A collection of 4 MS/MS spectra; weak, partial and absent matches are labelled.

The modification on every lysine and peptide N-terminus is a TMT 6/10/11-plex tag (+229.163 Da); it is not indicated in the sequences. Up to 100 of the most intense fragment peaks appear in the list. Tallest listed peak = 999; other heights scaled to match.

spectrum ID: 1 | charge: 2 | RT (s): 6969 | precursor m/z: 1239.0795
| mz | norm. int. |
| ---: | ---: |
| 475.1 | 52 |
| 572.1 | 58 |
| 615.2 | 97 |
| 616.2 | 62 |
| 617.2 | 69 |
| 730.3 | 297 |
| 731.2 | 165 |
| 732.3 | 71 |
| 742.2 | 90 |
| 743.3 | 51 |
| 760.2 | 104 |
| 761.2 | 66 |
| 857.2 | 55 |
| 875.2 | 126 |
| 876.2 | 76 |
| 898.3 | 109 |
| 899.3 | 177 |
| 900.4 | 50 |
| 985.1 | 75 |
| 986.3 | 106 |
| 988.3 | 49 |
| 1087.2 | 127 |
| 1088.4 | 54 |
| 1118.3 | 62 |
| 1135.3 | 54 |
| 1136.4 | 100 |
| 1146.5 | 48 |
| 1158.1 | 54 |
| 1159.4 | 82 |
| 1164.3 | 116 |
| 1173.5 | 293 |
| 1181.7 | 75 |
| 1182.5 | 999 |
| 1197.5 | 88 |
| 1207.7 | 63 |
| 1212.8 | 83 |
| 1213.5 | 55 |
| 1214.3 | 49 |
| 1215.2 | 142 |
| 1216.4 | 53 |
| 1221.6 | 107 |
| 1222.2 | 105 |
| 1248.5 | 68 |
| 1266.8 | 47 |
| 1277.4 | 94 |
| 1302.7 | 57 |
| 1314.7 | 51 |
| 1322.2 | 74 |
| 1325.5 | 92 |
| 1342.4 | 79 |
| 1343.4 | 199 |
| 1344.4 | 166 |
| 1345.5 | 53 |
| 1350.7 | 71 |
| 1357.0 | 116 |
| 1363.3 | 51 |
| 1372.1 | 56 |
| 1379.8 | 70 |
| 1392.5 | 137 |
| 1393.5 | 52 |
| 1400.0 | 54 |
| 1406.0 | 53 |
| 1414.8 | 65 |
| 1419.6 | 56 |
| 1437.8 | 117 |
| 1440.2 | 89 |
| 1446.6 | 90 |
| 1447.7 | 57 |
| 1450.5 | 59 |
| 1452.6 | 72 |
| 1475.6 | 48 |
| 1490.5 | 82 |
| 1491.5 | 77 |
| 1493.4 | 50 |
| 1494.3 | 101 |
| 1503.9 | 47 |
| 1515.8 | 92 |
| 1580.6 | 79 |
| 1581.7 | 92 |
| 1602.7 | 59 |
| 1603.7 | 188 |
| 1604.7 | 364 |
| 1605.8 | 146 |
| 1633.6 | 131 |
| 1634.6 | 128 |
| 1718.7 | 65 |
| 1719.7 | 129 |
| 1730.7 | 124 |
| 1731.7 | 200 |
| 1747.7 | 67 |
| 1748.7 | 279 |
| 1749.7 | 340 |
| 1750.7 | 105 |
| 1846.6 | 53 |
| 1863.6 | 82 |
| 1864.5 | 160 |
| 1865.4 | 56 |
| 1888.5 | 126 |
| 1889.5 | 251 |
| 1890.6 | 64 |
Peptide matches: none found

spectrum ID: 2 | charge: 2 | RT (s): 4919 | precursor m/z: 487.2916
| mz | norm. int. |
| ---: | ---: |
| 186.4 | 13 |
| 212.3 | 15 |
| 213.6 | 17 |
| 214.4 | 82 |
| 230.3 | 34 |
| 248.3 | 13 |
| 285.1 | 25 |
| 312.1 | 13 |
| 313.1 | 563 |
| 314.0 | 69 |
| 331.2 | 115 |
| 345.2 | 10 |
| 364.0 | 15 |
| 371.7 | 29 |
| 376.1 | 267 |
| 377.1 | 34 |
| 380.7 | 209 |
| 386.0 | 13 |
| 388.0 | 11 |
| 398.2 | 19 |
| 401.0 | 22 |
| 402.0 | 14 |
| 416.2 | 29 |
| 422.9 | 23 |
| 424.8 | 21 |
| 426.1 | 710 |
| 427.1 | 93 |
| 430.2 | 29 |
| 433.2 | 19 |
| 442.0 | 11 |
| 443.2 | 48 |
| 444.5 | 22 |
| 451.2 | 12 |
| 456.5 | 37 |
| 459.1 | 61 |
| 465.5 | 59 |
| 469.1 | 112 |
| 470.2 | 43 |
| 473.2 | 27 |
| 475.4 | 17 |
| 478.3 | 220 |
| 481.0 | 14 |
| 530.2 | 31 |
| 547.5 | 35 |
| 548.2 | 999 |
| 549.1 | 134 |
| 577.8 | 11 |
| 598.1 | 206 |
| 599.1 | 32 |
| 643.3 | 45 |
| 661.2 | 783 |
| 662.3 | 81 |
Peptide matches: unassigned

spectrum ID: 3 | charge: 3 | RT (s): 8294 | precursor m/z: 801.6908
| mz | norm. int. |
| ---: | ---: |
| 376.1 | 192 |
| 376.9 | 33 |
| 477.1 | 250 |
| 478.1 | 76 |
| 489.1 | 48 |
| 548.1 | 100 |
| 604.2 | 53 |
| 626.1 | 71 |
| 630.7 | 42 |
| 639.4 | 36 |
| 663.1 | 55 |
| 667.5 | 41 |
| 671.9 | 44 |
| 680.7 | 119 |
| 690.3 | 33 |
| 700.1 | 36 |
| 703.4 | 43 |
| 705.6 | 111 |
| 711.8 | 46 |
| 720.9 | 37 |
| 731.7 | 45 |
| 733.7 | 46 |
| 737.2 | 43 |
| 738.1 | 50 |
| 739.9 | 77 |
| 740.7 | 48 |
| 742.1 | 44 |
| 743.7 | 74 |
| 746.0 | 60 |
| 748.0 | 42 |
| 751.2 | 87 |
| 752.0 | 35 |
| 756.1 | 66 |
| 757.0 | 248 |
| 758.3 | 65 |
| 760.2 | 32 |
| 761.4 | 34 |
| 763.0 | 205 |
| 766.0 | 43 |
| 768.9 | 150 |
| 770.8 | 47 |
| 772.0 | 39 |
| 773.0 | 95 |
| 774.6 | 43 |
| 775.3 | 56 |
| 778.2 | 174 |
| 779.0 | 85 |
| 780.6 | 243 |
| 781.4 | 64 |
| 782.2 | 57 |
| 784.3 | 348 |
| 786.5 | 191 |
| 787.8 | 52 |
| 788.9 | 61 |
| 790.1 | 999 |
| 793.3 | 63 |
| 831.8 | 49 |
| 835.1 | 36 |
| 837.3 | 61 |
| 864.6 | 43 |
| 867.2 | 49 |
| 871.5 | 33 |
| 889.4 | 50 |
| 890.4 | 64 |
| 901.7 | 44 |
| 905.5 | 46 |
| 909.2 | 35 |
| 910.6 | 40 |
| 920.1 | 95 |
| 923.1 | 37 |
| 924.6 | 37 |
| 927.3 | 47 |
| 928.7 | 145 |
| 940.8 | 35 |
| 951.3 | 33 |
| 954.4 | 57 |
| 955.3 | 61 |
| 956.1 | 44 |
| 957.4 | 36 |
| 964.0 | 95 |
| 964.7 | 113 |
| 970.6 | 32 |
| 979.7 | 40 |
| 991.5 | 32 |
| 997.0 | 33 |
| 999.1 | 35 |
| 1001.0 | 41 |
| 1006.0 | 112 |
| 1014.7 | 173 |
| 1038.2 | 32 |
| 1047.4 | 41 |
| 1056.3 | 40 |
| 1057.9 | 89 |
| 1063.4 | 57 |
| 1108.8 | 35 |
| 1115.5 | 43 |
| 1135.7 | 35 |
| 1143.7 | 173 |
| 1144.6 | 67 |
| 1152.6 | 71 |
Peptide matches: unidentified

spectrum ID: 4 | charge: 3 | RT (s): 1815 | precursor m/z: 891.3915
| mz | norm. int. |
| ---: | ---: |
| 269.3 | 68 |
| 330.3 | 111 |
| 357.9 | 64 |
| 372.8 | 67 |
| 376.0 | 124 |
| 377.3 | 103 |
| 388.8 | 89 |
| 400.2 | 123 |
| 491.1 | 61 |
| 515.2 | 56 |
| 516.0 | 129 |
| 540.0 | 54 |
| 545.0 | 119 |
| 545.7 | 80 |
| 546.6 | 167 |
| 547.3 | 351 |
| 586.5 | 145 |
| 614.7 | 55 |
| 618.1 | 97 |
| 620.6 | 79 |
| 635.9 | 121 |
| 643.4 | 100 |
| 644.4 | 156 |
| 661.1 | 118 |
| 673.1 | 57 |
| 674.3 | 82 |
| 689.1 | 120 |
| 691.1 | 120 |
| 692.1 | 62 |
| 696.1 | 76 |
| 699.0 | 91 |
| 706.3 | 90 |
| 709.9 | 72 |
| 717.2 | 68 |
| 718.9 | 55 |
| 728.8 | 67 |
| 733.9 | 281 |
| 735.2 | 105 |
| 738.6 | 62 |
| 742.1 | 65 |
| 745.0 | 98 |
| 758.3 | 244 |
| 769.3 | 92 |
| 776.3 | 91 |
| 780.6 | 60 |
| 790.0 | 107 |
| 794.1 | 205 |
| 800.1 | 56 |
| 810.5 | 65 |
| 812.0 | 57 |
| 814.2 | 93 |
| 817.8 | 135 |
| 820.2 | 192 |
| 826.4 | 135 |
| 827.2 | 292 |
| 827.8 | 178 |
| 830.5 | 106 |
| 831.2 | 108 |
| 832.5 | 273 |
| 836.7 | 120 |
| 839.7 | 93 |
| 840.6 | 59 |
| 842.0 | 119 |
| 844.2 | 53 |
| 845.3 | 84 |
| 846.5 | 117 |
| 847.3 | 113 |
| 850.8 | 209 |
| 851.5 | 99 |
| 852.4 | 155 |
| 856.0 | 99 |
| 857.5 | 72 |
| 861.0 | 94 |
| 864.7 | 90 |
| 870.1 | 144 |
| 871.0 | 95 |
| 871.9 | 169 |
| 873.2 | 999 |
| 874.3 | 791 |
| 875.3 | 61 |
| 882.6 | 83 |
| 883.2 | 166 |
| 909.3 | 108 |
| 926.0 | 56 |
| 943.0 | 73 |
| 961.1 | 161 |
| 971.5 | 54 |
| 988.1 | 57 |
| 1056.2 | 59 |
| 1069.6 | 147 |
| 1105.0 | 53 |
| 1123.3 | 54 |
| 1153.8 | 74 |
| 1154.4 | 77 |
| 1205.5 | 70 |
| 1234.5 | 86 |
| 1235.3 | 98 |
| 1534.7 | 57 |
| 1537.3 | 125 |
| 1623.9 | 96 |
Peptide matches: no peptide assigned

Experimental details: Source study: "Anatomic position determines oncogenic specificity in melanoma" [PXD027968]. Species sampled: Homo sapiens. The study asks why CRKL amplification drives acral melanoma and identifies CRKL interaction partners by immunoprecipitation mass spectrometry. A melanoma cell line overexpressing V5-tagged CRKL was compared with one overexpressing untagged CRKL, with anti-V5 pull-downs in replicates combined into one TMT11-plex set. Proteolysis: trypsin. The peptide ions were fragmented by CID; the mass spectrometer was Orbitrap Fusion Lumos. MS2 resolution: low (0.5 m/z tolerance).